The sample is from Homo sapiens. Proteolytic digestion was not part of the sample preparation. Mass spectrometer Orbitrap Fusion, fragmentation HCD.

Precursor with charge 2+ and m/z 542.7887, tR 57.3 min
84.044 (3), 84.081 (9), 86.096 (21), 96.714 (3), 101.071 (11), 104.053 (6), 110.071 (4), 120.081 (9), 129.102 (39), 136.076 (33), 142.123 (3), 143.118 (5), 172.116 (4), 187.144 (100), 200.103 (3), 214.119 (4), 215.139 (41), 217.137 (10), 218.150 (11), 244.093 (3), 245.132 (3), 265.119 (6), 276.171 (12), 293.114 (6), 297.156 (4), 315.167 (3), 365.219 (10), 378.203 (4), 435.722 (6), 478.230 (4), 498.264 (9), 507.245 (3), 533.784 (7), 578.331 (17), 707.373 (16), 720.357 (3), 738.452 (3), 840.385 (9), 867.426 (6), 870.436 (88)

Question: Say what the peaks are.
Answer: 218.15 is y2 +KA; 365.22 is y3 +F; 578.33 is y6 +GGV; 707.37 is y7 +E; 870.44 is y8 +Y; 435.72 is y8^2; 215.14 is b2 +TL; 378.20 is b3 +Y; 507.25 is b4 +E; 720.36 is b7 +GGV; 867.43 is b8 +F; 498.26 is b9^2 +K; 187.14 is a2; 533.78 is precursor-18^2; 214.12 is GGV internal; 244.09 is EGG internal; 265.12 is YE-28 internal; 276.17 is FK internal; 293.11 is YE internal; 84.04 is immonium E-18; 84.08 is immonium K-17; 86.10 is immonium L/I; 120.08 is immonium F; 136.08 is immonium Y

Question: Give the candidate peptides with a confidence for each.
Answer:
1. TLYEGGVFKA: 99%